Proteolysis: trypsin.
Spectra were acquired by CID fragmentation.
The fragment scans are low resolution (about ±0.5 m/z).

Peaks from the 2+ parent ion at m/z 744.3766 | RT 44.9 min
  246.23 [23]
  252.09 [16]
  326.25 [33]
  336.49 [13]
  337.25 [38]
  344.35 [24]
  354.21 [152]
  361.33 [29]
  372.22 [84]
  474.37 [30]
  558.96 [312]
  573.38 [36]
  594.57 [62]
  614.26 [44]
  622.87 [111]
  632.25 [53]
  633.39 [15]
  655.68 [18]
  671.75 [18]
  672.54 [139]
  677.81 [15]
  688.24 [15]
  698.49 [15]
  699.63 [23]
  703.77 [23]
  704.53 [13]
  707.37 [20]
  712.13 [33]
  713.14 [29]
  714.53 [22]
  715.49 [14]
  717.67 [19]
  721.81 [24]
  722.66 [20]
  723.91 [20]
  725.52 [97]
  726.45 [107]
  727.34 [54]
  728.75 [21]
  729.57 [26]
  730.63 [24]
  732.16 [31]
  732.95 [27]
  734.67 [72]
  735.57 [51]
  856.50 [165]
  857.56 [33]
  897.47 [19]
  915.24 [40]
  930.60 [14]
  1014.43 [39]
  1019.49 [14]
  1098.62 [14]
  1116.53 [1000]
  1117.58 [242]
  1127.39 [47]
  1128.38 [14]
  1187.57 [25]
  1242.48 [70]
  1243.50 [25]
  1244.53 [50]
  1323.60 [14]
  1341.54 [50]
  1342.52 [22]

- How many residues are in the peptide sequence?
  15 residues.

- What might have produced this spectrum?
  GSVGAPM[Dioxidation]PGEVIDVK [0.90]

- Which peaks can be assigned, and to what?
  246.23  y2
361.33  y3
474.37  y4
573.38  y5
856.50  y8
1116.53  y10
558.96  y10^2
1187.57  y11
594.57  y11^2
1244.53  y12
622.87  y12^2
672.54  y13^2
372.22  b5
632.25  b7
915.24  b10
1014.43  b11
1127.39  b12
1242.48  b13
1341.54  b14
354.21  b5-18
614.26  b7-18
633.39  b7 M+1
857.56  y8 M+1
1117.58  y10 M+1
1128.38  b12 M+1
1243.50  b13 M+1
1342.52  b14 M+1